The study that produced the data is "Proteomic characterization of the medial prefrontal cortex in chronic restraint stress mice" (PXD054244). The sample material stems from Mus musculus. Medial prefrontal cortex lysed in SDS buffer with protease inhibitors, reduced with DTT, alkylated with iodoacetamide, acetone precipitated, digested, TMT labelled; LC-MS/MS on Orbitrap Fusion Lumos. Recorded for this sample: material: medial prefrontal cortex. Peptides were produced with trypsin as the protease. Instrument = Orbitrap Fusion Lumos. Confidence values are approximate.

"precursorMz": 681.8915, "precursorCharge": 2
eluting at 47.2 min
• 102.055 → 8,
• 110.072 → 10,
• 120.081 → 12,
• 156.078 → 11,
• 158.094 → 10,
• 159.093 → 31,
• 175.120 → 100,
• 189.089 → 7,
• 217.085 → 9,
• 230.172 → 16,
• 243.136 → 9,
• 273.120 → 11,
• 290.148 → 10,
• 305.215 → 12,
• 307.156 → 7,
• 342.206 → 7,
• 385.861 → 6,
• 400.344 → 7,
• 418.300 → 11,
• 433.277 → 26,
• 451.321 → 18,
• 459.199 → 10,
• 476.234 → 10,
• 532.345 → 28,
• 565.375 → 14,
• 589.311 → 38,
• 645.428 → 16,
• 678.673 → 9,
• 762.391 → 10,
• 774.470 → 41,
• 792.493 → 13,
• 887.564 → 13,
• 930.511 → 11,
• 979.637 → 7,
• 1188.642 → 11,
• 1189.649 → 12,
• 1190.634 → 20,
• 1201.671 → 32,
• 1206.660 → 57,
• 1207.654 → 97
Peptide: [TMTpro]-QVLELWDR [secure]
Elemental formula: C56[13C]7H100N14[15N]2O17
Calculated mass: 1361.7628 Da
Mass error: +4.1 ppm
Explained intensity: 50%
Source protein: Transmembrane protein 245 (Tmem245, B1AZA5)
Residues: 556-563
Marked peaks:
E immonium	102.06
y1-NH3	158.09
W immonium	159.09
y1	175.12
internal LE	243.14
y2-NH3	273.12
y2	290.15
cleaved tag	305.22
internal VLE	342.21
b1	433.28
y3-NH3	459.20
y3	476.23
b2	532.35
y4	589.31
b3	645.43
b4	774.47
b5	887.56
y7	930.51